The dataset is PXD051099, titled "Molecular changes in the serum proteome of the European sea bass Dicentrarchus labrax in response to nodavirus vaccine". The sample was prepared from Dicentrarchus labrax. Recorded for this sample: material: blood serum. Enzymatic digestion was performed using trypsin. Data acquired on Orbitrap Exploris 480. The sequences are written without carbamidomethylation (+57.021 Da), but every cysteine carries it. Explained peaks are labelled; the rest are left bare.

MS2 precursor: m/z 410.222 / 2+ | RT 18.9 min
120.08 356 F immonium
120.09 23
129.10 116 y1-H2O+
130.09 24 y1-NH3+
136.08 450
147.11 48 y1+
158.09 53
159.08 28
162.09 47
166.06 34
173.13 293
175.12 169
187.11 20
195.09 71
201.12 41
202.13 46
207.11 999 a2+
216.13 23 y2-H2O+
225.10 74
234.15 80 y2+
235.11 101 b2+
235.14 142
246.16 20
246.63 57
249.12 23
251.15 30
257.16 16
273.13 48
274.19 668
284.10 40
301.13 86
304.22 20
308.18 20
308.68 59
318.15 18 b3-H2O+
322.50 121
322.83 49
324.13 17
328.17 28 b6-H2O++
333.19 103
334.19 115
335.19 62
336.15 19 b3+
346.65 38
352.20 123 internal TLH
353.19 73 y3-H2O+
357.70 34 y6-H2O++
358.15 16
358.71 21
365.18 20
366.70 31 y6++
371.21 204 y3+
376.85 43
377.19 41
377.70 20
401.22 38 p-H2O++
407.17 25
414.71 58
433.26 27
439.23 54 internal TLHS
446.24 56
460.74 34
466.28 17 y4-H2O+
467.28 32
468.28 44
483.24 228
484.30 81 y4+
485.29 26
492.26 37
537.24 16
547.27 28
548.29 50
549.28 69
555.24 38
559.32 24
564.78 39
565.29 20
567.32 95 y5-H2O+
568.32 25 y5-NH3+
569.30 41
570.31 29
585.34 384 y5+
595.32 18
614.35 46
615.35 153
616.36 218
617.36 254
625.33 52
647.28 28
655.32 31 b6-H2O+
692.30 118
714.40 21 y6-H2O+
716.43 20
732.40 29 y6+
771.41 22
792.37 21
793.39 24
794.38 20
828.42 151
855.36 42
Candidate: SFTLHSK - 0.99
Mods: none
Calculated monoisotopic mass: 818.4287 Da
Share of listed intensity explained: 36%
Bonds covered: 6 of 6
From protein: Vitellogenin domain-containing protein (pum2, A0A8C4GTF6)
Position in protein: 1690-1696
Order not fixed by the main ion series: none